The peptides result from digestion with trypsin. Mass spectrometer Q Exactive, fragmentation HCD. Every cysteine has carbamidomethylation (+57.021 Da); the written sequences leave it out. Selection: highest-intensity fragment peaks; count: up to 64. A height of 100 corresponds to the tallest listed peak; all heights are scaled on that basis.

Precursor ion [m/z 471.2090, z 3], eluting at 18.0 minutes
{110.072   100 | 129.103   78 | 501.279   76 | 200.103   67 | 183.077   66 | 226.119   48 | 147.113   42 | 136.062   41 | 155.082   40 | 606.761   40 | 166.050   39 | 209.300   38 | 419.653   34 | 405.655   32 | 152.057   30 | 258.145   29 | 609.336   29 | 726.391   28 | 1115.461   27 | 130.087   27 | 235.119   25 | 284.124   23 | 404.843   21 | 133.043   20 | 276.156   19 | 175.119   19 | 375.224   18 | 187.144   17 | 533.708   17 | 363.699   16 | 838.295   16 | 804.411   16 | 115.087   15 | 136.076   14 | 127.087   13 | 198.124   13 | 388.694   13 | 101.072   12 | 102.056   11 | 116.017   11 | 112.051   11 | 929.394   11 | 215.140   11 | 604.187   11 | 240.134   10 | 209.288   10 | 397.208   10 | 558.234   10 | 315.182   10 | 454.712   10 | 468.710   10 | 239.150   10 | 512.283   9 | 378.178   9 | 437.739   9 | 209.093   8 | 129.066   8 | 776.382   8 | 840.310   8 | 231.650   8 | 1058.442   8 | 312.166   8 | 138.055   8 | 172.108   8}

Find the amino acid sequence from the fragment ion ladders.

Neutral precursor mass: 1410.605 Da, from m/z 471.2090 at charge 3+.

The y series goes from the C-terminus, and its starting value is water plus a proton (19.018):
y1 147.113: +128.095 = K
y2 276.156: +129.043 = E
y3 375.224: +99.068 = V
y4 512.283: +137.059 = H
y5 609.336: +97.053 = P
y7 929.394: +320.058 = maybe C(+57.02) + C(+57.02)
y8 1058.442: +129.048 = E
y9 1115.461: +57.019 = G
Final y -> MH+: 296.15 = an unassigned stretch

Combined: [gap 296.15]GE[gap 320.058]PHVEK. These steps give only the mass of each gap.

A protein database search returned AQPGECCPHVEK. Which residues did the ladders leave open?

296.15 = AQP (calculated 296.148)
320.058 = C[Carbamidomethyl]C[Carbamidomethyl] (calculated 320.061)
Peptide mass: 1410.602 Da (calculated).

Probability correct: 99%
Interpreted peaks:
101.072  immonium Q
102.056  immonium E
110.072  immonium H
129.103  y1-H2O
130.087  y1-NH3
133.043  immonium C(cam)
147.113  y1
172.108  a2
183.077  b2-NH3
200.103  b2
258.145  y2-H2O
276.156  y2
284.124  PGE internal
375.224  y3
404.843  y10^3
512.283  y4
558.234  y9^2
604.187  PGECC internal
606.761  y10^2
609.336  y5
929.394  y7
1058.442  y8
1115.461  y9